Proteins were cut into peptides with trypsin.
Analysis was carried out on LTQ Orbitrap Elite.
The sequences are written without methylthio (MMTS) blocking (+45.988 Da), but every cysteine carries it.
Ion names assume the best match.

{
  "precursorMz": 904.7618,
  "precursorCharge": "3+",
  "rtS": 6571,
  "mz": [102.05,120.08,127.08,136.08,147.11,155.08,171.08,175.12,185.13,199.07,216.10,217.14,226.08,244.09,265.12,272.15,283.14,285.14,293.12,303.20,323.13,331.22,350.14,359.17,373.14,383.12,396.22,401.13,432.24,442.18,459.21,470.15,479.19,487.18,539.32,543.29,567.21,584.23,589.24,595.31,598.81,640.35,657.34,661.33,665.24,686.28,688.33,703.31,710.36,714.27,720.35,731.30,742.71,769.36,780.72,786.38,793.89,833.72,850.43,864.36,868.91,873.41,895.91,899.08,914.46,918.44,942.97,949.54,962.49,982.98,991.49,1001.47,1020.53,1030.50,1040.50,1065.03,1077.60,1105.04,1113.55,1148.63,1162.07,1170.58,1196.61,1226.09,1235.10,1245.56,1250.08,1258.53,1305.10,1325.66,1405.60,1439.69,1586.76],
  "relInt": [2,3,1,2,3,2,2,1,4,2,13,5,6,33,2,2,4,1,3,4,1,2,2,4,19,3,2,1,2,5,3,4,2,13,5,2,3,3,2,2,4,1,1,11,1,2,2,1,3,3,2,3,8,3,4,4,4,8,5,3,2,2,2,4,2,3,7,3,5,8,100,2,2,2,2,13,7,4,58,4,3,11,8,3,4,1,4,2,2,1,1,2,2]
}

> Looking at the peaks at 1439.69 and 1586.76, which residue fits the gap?
The gap equals 147.07 and corresponds to phenylalanine (F), which has a residue mass of 147.07.

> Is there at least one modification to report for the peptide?
Nope.

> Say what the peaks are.
y1	147.11
y3	303.20
y5	595.31
y9	962.49
y11	1196.61
y11^2	598.81
y12	1325.66
y13	1439.69
y13^2	720.35
y14	1586.76
y14^2	793.89
y15^2	850.43
y16^2	914.46
y17^2	942.97
y18^2	991.49
y19^2	1065.03
y20^2	1113.55
y21^2	1170.58
y21^3	780.72
y22^2	1235.10
b2	244.09
b3	373.14
b4	487.18
b5	584.23
b6	731.30
y18-NH3^2	982.98
y20-NH3^2	1105.04
y21-NH3^2	1162.07
y22-H2O^2	1226.09
b2-H2O	226.08
b4-NH3	470.15
b5-NH3	567.21
b6-NH3	714.27
a2	216.10
a6	703.31
parent-NH3^3	899.08
int(YE-CO)	265.12
int(PGQ)	283.14
int(YE)	293.12
int(YEG)	350.14
int(NPF)	359.17
int(PGQL)	396.22
int(PGQLF)	543.29
int(PFPGQL)	640.35
int(PGQLFN)	657.34
Imm-E	102.05
Imm-F	120.08
Imm-Y	136.08

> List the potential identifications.
NEENPFPGQLFNEPHGPNVYEGVK 0.99